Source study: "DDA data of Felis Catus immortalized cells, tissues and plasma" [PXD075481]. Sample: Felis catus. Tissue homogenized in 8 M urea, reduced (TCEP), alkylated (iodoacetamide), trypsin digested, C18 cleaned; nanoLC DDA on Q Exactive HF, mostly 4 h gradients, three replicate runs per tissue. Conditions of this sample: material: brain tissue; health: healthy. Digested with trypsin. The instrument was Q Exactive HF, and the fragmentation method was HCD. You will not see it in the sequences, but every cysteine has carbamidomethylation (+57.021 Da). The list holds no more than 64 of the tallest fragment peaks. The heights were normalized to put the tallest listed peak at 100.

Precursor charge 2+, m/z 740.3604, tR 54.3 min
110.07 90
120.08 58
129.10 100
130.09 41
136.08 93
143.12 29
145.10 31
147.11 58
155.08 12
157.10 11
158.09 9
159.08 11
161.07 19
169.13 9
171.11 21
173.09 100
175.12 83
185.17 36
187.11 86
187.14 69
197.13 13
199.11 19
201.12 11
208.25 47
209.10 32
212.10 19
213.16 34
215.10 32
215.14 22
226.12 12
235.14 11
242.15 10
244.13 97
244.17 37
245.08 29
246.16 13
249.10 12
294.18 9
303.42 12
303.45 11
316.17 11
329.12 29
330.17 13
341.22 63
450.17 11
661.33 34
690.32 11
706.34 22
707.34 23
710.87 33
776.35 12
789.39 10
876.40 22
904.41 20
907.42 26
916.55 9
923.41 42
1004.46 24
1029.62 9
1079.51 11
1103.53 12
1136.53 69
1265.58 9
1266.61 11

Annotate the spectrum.
175.12 (y1 +R); 246.16 (y2 +A); 690.32 (y6); 789.39 (y7 +V); 904.41 (y8 +D); 1265.58 (y11 +DFV); 215.14 (b2 +TI); 330.17 (b3 +D); 158.09 (y1-NH3); 197.13 (b2-H2O); 187.14 (a2); 120.08 (imm. F)

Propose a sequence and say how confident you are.
- TIDFVDVNESNAR | very strong